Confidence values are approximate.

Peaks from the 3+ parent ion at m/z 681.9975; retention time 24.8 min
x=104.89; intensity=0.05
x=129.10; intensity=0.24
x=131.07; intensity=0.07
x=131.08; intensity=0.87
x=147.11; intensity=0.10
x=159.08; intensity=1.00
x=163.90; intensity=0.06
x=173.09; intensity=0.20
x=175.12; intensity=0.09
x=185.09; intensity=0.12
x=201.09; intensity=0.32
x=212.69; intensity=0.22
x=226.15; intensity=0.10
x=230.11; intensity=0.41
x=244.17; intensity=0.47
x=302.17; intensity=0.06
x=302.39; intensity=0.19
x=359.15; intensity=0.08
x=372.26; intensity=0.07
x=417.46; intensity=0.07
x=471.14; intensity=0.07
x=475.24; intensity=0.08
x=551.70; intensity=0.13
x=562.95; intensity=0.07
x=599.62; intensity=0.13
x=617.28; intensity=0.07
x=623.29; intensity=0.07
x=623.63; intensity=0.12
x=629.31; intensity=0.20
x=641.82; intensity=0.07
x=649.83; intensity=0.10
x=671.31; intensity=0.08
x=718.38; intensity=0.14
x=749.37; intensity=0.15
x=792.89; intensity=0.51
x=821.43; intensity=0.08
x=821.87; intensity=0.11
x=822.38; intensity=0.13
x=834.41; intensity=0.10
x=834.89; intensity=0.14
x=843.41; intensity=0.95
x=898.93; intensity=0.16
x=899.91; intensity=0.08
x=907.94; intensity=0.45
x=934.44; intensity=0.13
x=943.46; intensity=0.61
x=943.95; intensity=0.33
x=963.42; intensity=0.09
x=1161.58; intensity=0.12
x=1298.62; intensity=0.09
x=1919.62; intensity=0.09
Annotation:
y1 +K	147.11
y2 +P	244.17
y3 +K	372.26
y6 +SQM	718.38
y10	1161.58
y11 +H	1298.62
y11++	649.83
y13++ +AQ	749.37
y14++ +S	792.89
y15++ +T	843.41
y16++ +E	907.94
y17++ +A	943.46
y17+++	629.31
b2 +SA	159.08
b3 +A	230.11
b4 +E	359.15
y1-H2O	129.10
y2-H2O	226.15
y15-H2O++	834.41
y15-NH3++	834.89
y16-H2O++	898.93
y17-H2O++	934.44
a2	131.08
int. AE-CO	173.09
int. AE	201.09
y17++ M+1	943.95
Matches:
1) SAAETSAQHAEKDSQMKPK [99%]
Source protein: 480-kDa ankyrinG (Ank3, W6PPR4) | Protein positions: 2297-2315 | Protein's organism: Mus musculus | Observed mass: 2042.971 Da

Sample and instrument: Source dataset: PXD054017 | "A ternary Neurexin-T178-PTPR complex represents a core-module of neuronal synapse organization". The study covers Mus musculus and Rattus norvegicus. The sample: material: brain membrane fraction; treatment: none (input membranes); method: Q Exactive HF-X, HCD top25. The enzyme used for digestion was trypsin. Acquired with HCD fragmentation.